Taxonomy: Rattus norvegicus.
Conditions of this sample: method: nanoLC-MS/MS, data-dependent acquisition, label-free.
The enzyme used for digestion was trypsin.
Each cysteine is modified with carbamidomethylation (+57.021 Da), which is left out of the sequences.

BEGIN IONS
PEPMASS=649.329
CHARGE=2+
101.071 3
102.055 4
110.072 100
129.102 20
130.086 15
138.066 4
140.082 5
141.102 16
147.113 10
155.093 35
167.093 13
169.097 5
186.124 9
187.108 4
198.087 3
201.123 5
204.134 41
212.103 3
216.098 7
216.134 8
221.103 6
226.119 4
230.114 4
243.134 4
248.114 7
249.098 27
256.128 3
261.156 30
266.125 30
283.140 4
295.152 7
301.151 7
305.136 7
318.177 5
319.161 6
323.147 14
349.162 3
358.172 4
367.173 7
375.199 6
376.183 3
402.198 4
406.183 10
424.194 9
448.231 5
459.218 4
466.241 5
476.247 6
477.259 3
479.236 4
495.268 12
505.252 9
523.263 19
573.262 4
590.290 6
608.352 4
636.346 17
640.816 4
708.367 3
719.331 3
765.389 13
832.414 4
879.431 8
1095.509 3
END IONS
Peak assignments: none made
Shortlist: unknown
Neutral mass: 1296.643 Da